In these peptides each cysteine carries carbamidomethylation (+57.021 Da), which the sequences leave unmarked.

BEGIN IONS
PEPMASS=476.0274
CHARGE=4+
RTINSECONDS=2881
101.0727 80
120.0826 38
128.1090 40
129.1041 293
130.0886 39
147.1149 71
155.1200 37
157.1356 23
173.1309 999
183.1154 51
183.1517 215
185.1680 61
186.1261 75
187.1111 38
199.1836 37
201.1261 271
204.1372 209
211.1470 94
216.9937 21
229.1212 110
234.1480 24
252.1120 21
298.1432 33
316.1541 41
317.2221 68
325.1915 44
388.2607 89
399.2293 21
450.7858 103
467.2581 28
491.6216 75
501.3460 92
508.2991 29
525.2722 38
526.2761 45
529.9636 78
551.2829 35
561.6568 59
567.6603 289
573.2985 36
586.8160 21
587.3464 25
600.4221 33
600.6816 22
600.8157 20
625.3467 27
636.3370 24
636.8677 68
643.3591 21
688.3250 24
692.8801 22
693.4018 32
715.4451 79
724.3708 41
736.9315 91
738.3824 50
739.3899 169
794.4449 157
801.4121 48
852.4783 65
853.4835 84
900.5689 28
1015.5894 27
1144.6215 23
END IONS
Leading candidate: TVLDSLKEN(deam)GKDVIAIGK, very strong, 99%
Explained intensity: 68%
Backbone bonds with an ion: 14 of 17
From protein: Phosphopentomutase (deoB, A0AAW9JTJ2)
Position in protein: 219-236
Organism: Carnobacterium maltaromaticum
Ions assigned:
mz,ion
129.1041,y1-H2O
130.0886,y1-NH3
147.1149,y1
173.1309,a2
183.1154,b2-H2O
186.1261,y2-H2O
187.1111,y2-NH3
201.1261,b2
204.1372,y2
229.1212,int. LD
298.1432,int. LDS-H2O
316.1541,int. LDS
317.2221,y3
388.2607,y4
399.2293,int. DVIA
450.7858,y9++
491.6216,y14+++
501.3460,y5
508.2991,y10++
529.9636,y15+++
567.6603,y16+++
600.4221,y6
600.6816,y17+++
636.8677,y12++
715.4451,y7
736.9315,y14++
794.4449,y15++
900.5689,y9
1015.5894,y10

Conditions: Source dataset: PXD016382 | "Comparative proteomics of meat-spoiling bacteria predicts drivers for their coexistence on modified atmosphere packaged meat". The sample: material: bacterial cells; medium: meat simulation medium; time: exponential growth phase. Proteolysis: trypsin. The peptide ions were fragmented by HCD; the mass spectrometer was Q Exactive HF-X.